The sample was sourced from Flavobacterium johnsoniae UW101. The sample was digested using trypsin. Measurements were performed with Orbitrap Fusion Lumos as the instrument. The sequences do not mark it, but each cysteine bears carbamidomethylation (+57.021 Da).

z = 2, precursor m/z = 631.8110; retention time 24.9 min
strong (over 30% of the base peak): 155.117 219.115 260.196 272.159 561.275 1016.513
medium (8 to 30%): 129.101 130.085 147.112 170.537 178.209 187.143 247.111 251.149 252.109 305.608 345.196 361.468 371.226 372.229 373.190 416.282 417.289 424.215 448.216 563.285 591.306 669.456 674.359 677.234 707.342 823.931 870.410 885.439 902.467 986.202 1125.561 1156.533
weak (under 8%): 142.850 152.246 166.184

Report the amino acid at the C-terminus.
It is lysine (K).

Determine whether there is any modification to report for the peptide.
Yes, it is modified: oxidation on M1.

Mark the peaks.
- 219.12: a_2
- 1016.51: y_8
- 561.28: y_4
- 424.22: y_3
- 674.36: y_5
- 902.47: y_7
- 147.11: y_1
- 247.11: b_2
- 129.10: y_1-18
- 885.44: y_7-17
- 252.11: int HN
- 251.15: int IH
- 130.09: y_1-17

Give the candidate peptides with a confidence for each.
1) M(+15.99)VNDLIHNYK [0.99]

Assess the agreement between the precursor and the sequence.
The error is -4.0 ppm, given a calculated m/z of 631.8135.

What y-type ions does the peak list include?
y1, y3, y4, y5, y7 and y8.

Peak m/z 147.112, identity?
m/z 147.112: y_1, the last residue (K), charge 1+.